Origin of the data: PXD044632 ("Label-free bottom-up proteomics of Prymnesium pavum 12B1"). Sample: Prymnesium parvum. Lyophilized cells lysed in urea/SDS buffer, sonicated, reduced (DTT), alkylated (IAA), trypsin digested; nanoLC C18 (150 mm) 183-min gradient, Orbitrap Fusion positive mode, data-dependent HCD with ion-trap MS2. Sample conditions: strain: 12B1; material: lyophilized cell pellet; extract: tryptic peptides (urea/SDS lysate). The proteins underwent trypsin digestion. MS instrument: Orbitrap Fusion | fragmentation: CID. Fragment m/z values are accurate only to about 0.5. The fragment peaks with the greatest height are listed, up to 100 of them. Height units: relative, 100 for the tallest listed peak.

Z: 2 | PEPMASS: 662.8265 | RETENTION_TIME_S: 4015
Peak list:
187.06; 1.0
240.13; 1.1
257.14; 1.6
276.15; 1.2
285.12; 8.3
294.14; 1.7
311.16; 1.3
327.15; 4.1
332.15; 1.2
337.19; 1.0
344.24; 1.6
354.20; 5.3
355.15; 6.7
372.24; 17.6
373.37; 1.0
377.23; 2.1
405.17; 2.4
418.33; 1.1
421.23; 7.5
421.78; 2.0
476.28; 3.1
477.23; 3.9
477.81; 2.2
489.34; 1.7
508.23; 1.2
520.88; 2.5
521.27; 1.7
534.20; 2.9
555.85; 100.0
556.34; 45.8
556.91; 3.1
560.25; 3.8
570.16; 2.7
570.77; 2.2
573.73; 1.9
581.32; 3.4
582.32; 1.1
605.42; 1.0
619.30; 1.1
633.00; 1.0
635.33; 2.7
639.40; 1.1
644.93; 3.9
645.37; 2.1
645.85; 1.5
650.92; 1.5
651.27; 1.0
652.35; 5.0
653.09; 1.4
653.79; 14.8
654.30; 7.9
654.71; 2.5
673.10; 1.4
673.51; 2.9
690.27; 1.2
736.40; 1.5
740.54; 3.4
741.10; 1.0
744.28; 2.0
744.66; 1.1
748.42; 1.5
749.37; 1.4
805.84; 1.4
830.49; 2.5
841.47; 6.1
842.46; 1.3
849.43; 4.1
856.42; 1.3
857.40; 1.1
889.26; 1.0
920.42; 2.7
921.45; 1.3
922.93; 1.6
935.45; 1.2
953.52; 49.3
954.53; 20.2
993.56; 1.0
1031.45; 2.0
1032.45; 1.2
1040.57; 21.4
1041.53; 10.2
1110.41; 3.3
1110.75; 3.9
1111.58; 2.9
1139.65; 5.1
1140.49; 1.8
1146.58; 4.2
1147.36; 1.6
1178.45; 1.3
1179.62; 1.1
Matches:
1) ANVSPGFAGTEFK | 99%
Molecular formula: C60H89N15O19
Calculated mass: 1323.6459 Da
Matched intensity: 40%
Cleavages seen: 6 of 12
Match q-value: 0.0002
From protein: MHD domain-containing protein (AB1Y20_016692, A0AB34IBF9)
Protein's organism: Prymnesium parvum
Neutral mass: 1323.638 Da
Labelled peaks: 285.12 is b3; 354.20 is b4-H2O; 355.15 is b4-NH3; 372.24 is b4; 373.37 is b4 isotope; 405.17 is y3-H2O; 477.23 is y9(2+); 520.88 is y10(2+); 581.32 is y5; 582.32 is y5 isotope; 635.33 is y6-NH3; 645.37 is a7; 652.35 is y6; 653.79 is precursor-H2O(2+); 673.51 is b7; 953.52 is y9; 954.53 is y9 isotope; 1031.45 is b11; 1032.45 is b11 isotope; 1040.57 is y10; 1041.53 is y10 isotope; 1139.65 is y11; 1140.49 is y11 isotope